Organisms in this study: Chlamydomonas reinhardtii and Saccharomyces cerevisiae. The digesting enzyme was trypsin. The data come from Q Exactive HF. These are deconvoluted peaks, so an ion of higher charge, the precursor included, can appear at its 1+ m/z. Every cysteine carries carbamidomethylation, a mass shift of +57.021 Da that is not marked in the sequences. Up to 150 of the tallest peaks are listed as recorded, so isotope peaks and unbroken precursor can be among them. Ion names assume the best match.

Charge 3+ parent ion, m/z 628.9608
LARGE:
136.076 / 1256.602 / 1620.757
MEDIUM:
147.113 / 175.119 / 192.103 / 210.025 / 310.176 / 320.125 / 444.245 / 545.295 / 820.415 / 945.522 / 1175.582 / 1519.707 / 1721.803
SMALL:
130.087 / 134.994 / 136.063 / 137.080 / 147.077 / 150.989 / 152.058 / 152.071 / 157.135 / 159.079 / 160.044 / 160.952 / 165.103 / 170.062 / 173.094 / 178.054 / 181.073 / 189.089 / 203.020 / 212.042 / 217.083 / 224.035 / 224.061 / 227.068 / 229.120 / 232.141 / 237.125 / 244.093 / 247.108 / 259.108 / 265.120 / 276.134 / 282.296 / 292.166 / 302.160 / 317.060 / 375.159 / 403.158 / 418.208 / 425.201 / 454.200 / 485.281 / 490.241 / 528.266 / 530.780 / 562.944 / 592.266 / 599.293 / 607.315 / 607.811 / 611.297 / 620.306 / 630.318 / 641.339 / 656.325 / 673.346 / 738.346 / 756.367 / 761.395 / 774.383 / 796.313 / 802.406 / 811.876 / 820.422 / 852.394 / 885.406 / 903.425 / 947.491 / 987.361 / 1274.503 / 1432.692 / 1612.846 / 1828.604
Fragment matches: 136.076 Imm-Y, 137.080 Imm-Y iso1, 175.119 y1, 237.125 a2, 247.108 b2-H2O, 265.120 b2, 485.281 TINR internal, 530.780 y9 2+, 852.394 y15-H2O 2+, 945.522 y8, 1175.582 y10, 1432.692 y12, 1519.707 y13, 1620.757 y14, 1721.803 y15
Assignment: YTTSEQDDQSATINRR
Match probability: 0.99
Alternatives: n/a
Mods: none | Chemical formula: C75H121N25O32 | Monoisotopic mass: 1883.8609 Da | Matched intensity: 31% | Backbone bonds with an ion: 8 of 15 | Protein match: General negative regulator of transcription subunit 1 (CDC39, P25655) | Neutral mass: 1883.861 Da | Order not fixed by the main ion series: E5-Q6, Q9-R15